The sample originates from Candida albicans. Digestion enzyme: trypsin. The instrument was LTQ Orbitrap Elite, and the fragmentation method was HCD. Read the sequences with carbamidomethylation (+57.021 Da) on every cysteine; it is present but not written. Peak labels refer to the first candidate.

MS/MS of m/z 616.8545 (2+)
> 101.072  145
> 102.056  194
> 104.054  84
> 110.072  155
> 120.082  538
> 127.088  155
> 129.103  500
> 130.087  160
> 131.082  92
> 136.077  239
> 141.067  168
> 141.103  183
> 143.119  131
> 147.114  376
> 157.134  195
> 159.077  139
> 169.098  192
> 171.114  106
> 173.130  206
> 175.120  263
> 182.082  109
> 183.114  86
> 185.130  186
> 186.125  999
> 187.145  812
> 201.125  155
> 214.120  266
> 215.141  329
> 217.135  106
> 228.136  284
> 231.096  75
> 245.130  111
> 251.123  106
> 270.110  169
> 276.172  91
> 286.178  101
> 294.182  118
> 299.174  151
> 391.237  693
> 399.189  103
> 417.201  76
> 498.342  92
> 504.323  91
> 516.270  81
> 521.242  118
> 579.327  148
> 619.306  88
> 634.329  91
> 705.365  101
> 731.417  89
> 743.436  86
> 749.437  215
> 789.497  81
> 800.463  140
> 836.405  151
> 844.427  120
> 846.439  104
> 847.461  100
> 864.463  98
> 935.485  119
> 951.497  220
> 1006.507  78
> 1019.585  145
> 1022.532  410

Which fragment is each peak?
102.056	imm E
120.082	imm F
129.103	y1-H2O
130.087	y1-NH3
147.114	y1
186.125	a2
214.120	b2
276.172	y2-H2O
286.178	int(SVV)
294.182	y2
391.237	y3
417.201	int(VTES)
504.323	y4
789.497	y7
1019.585	y9

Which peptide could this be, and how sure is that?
{"NVTESVVIPFK": "probable, 90%"}

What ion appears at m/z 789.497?
The peak at m/z 789.497 is y7: the last 7 residues (SVVIPFK), charge 1+.